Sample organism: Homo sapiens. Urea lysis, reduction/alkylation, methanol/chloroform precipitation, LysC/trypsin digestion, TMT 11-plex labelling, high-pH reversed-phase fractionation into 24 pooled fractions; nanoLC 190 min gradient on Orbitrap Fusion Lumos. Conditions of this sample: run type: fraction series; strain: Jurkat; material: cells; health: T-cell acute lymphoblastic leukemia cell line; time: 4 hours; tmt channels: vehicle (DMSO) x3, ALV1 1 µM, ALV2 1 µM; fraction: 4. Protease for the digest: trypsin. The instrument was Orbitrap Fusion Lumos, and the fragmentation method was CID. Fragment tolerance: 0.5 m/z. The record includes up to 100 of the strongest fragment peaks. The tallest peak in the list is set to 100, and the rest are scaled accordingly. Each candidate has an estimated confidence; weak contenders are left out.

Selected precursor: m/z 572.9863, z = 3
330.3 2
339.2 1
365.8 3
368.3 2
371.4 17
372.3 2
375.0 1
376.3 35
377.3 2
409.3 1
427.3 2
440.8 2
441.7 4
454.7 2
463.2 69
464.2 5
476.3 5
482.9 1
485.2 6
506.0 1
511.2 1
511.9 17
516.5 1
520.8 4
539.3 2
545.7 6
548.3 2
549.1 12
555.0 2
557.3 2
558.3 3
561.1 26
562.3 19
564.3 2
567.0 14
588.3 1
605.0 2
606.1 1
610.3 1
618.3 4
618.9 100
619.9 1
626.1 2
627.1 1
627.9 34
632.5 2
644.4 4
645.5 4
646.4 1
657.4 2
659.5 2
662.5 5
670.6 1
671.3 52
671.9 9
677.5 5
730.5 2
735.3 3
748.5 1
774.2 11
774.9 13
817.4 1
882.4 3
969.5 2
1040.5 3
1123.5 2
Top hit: (tmt)-QVMM(ox)FSATLSK(tmt)
Assignment confidence: moderate, 75%
Runners-up: (tmt)-QVM(ox)MFSATLSK(tmt), very weak, 25%
Taxon: Homo sapiens
Fragment assignments, taking the likeliest candidate:
ion	m/z
y5-H2O++	365.8
y1	376.3
y1 isotope	377.3
b5++	441.7
y2	463.2
y2 isotope	464.2
b6-H2O++	476.3
b6++	485.2
b7-H2O++	511.9
b7++	520.8
y3-H2O	558.3
b8-H2O++	562.3
precursor-H2O+++	567.0
b9-H2O++	618.9
b9++	627.9
b10-H2O++	662.5
b10++	671.3
y4	677.5
b4	735.3
b5	882.4
b6	969.5
b7	1040.5